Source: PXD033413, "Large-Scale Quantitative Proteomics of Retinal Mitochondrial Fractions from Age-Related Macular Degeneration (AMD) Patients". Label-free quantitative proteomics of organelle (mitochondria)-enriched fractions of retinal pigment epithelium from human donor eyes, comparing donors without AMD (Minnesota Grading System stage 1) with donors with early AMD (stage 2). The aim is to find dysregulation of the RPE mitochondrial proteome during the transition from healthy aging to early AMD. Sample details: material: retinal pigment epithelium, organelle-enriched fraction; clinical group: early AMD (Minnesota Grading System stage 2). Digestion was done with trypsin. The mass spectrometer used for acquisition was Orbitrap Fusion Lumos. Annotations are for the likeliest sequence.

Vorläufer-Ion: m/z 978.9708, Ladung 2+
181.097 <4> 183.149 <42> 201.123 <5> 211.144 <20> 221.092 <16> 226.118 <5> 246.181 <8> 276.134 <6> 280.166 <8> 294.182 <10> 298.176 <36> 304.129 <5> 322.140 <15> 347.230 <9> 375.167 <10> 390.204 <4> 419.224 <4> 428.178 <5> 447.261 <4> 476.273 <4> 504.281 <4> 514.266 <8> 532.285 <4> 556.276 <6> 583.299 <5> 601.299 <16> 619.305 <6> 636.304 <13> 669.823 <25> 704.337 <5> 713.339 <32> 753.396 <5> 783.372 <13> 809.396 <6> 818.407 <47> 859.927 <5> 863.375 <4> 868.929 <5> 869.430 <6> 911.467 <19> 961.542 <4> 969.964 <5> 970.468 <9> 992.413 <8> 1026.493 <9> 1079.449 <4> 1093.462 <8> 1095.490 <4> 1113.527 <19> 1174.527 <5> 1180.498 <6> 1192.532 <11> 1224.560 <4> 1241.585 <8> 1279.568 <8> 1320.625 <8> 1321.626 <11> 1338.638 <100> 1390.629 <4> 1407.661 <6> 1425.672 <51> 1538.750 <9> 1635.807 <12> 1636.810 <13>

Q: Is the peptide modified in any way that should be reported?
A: Reportable modification: yes; carbamidomethylation on C13.

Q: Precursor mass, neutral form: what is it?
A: Subtract 1.00728 from the m/z and multiply the result by 2: 1955.927 Da.

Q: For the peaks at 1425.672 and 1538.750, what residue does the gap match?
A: A residue mass of 113.084, that of leucine or isoleucine (L/I), matches the observed gap of 113.078.

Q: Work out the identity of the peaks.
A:
246.181 → y2
347.230 → y3
476.273 → y4
636.304 → y5
783.372 → y6
911.467 → y7
1026.493 → y8
1113.527 → y9
1241.585 → y10
1338.638 → y11
669.823 → y11^2
1425.672 → y12
713.339 → y12^2
1538.750 → y13
1635.807 → y14
818.407 → y14^2
868.929 → y15^2
221.092 → b2
322.140 → b3
619.305 → b6
1224.560 → y10-17
1320.625 → y11-18
1407.661 → y12-18
704.337 → y12-18^2
809.396 → y14-18^2
859.927 → y15-18^2
304.129 → b3-18
514.266 → b5-18
601.299 → b6-18
969.964 → prec-18^2
970.468 → prec-17^2
183.149 → internal PI-28
201.123 → internal IS
211.144 → internal PI
226.118 → internal PQ
280.166 → internal PIS-18
298.176 → internal PIS
428.178 → internal PQSD
556.276 → internal PQSDK
869.430 → y15^2 M+1
1321.626 → y11-18 M+1
1636.810 → y14 M+1

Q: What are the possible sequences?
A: YGTPISPQSDKFC(+57.02)ETVK
Assignment confidence: almost certain
Other possibilities: none found

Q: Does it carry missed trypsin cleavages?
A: 1: after K11.

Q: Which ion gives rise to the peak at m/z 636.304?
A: The peak at m/z 636.304 is y5: the last 5 residues (CETVK), charge 1+.

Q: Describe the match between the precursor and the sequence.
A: Error -1.4 ppm vs. calculated m/z 978.9722.

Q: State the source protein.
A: Lecithin retinol acyltransferase (LRAT, O95237), residues 170 to 186.